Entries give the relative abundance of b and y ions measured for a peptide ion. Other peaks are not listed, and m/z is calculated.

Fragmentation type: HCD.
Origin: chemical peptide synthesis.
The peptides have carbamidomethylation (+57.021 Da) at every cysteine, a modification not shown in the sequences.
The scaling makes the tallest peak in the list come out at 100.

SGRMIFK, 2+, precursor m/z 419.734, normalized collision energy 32
145.061 3 b2
147.113 55 y1
216.605 5 b4^2+
294.181 30 y2
301.162 24 b3
407.265 1 y3
432.202 40 b4
538.306 3 y4
545.286 100 b5
692.355 62 b6
751.428 3 y6

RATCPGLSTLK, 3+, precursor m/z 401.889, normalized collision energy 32
147.113 54 y1
228.146 19 b2
260.197 26 y2
329.193 53 b3
358.221 26 y7^2+
361.245 15 y3
438.236 8 y8^2+
448.277 49 y4
489.224 100 b4
524.279 9 y10^2+
561.361 23 y5
618.382 45 y6
643.298 44 b6
715.435 43 y7
756.382 2 b7

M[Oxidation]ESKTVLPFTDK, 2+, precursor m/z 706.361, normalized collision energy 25
147.113 23 y1
262.140 9 y2
277.085 32 b2
363.187 25 y3
364.117 8 b3
510.256 6 y4
568.322 23 y10^2+
607.309 100 y5
692.328 23 b6
720.393 27 y6
805.412 74 b7
819.461 18 y7
920.509 49 y8
1048.604 8 y9
1049.534 9 b9
1135.636 23 y10
1150.581 8 b10
1265.608 10 b11

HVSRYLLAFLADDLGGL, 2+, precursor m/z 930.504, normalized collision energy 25
237.135 16 b2
246.145 3 y3
359.229 5 y4
474.256 5 y5
544.306 5 b9^2+
589.283 6 y6
600.848 5 b10^2+
636.367 9 b11^2+
660.320 19 y7
693.880 15 b12^2+
751.394 100 b13^2+
756.415 16 b6
773.404 23 y8
807.936 61 b14^2+
836.446 56 b15^2+
864.957 54 b16^2+
869.499 24 b7
920.472 17 y9
940.536 27 b8
991.509 14 y10
1087.605 29 b9
1104.594 4 y11
1200.689 30 b10
1271.726 14 b11
1623.874 5 y15

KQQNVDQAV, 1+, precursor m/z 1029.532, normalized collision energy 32
385.219 29 b3
499.262 13 b4
598.331 66 b5
713.358 100 b6
841.416 40 b7
912.453 59 b8

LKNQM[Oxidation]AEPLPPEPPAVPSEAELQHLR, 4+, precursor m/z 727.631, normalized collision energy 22
175.119 1 y1
242.186 1 b2
288.203 1 y2
333.706 1 y5^2+
416.205 1 b7^2+
425.262 1 y3
433.746 1 y7^2+
464.731 5 b8^2+
482.928 1 y13^3+
498.267 1 y8^2+
515.279 7 y14^3+
521.273 5 b9^2+
553.320 1 y4
569.800 5 b10^2+
590.309 2 y10^2+
590.644 1 y16^3+
618.326 1 b11^2+
622.995 100 y17^3+
631.323 1 b5
666.405 1 y5
682.848 1 b12^2+
693.041 1 y19^3+
702.360 1 b6
723.889 1 y13^2+
731.374 1 b13^2+
772.415 10 y14^2+
795.447 1 y6
831.403 3 b7
836.936 1 y15^2+
866.484 1 y7
885.463 11 y16^2+
928.456 1 b8
933.989 15 y17^2+
1039.057 1 y19^2+
1041.540 19 b9
1179.612 1 y10
1364.688 1 b12

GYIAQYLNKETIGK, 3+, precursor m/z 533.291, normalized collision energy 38
147.113 26 y1
204.134 100 y2
221.092 52 b2
317.218 19 y3
334.176 11 b3
395.227 8 y7^2+
405.213 4 b4
418.266 31 y4
451.769 8 y8^2+
533.301 28 y9^2+
547.309 32 y5
597.330 9 y10^2+
632.848 34 y11^2+
675.404 23 y6
689.390 9 y12^2+
789.446 53 y7
902.531 52 y8
1065.594 56 y9
1193.652 4 y10

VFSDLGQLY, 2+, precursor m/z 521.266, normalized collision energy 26
182.081 100 y1
247.144 13 b2
295.165 40 y2
449.203 7 b4
562.287 8 b5
747.367 34 b7
860.451 26 b8

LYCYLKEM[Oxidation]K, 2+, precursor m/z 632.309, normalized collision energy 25
147.113 9 y1
277.155 39 b2
294.148 23 y2
423.191 13 y3
437.185 38 b3
494.236 100 y7^2+
551.286 26 y4
559.256 1 b8^2+
575.767 68 y8^2+
664.370 27 y5
713.333 8 b5
827.433 43 y6
841.428 2 b6
970.470 21 b7
987.464 83 y7
1117.506 7 b8
1150.527 7 y8

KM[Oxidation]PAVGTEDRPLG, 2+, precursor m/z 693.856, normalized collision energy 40
189.123 3 y2
276.138 21 b2
286.176 14 y3
442.277 43 y4
444.228 1 b4
556.291 4 y11^2+
557.304 17 y5
686.347 5 y6
787.394 9 y7
844.416 51 y8
943.484 29 y9
1014.521 18 y10
1111.574 100 y11
1258.610 1 y12

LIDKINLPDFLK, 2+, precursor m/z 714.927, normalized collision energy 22
147.113 19 y1
227.175 15 b2
260.197 13 y2
342.202 14 b3
407.265 36 y3
470.297 27 b4
544.329 29 y9^2+
583.381 39 b5
585.332 10 b10^2+
601.843 100 y10^2+
619.345 71 y5
658.385 17 y11^2+
697.424 22 b6
732.429 19 y6
810.508 50 b7
846.472 73 y7
959.556 46 y8
1022.588 27 b9
1087.651 8 y9
1169.656 11 b10
1202.678 28 y10
1282.741 17 b11

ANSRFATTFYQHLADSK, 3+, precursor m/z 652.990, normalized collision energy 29
147.113 28 y1
186.087 2 b2
234.145 93 y2
335.680 9 y6^2+
349.172 7 y3
420.209 15 y4
425.214 3 b8^2+
429.220 2 b4
481.241 6 y8^2+
498.749 2 b9^2+
533.293 19 y5
554.775 6 y9^2+
605.299 4 y10^2+
647.326 29 b6
670.352 32 y6
691.341 5 y12^2+
712.839 23 b12^2+
748.374 9 b7
769.381 17 b13^2+
798.410 12 y7
804.900 13 b14^2+
849.421 22 b8
862.413 100 b15^2+
905.929 8 b16^2+
961.474 18 y8
996.490 28 b9
1108.542 7 y9
1159.553 11 b10
1287.612 19 b11

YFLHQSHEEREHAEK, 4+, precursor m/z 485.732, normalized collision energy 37
147.113 73 y1
276.155 21 y2
311.139 32 b2
347.193 37 y3
391.177 4 b9^3+
449.723 21 y7^2+
484.251 12 y4
506.234 100 y12^3+
514.244 4 y8^2+
543.929 12 y13^3+
582.773 30 y9^2+
586.262 26 b9^2+
592.952 4 y14^3+
613.294 4 y5
626.289 61 y10^2+
690.319 48 y11^2+
758.848 42 y12^2+
769.395 5 y6
898.438 14 y7
1027.480 21 y8
1164.539 11 y9
1251.571 18 y10